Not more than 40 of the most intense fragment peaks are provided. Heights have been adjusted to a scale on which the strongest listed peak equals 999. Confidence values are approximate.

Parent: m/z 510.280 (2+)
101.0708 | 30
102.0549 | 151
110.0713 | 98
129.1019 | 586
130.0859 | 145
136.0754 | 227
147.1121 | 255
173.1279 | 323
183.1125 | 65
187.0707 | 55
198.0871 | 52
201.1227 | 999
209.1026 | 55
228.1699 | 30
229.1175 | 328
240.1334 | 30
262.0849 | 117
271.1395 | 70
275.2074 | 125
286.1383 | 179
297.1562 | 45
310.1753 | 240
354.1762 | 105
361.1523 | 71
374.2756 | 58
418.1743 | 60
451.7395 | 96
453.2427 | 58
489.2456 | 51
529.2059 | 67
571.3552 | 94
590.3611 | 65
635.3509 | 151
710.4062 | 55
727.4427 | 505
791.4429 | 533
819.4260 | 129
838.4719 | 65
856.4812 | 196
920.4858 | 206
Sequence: VEGVNM(+15.99)VKK
Est. probability: 99%
Lower-ranked matches: n/a
Share of listed intensity explained: 75%
Bonds covered: 7 of 8
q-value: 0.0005
Protein match: Large ribosomal subunit protein uL24 (rplX, P0CI78)
Organism: Bacillus subtilis
Precursor neutral mass: 1018.545 Da
Termini: one end was not made by the enzyme
Order not shown by the fragments: N5-M6
Ion assignments:
101.0708 | 30 unassigned
102.0549 | 151 imm(E)
110.0713 | 98 unassigned
129.1019 | 586 y1-H2O
130.0859 | 145 y1-NH3
136.0754 | 227 unassigned
147.1121 | 255 y1
173.1279 | 323 unassigned
183.1125 | 65 unassigned
187.0707 | 55 internal-EG
198.0871 | 52 unassigned
201.1227 | 999 a2
209.1026 | 55 unassigned
228.1699 | 30 internal-VK
229.1175 | 328 b2
240.1334 | 30 unassigned
262.0849 | 117 internal-NM(+15.99)
271.1395 | 70 internal-GVN
275.2074 | 125 y2
286.1383 | 179 b3
297.1562 | 45 unassigned
310.1753 | 240 unassigned
354.1762 | 105 unassigned
361.1523 | 71 internal-VNM(+15.99)
374.2756 | 58 y3
418.1743 | 60 internal-GVNM(+15.99)
451.7395 | 96 y8-H2O 2+
453.2427 | 58 unassigned
489.2456 | 51 internal-NM(+15.99)VK
529.2059 | 67 unassigned
571.3552 | 94 y5-CH4SO
590.3611 | 65 unassigned
635.3509 | 151 y5
710.4062 | 55 unassigned
727.4427 | 505 y7-CH4SO
791.4429 | 533 y7
819.4260 | 129 unassigned
838.4719 | 65 unassigned
856.4812 | 196 y8-CH4SO
920.4858 | 206 y8

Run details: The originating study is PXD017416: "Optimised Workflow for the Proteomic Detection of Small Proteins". Material from Bacillus subtilis subsp. subtilis str. 168 was analysed. Recorded for this sample: strain: 168 trp+; material: cells (intracellular proteins); extract: Lys-C digest; method: Q Exactive, HCD. Fragmentation technique: HCD.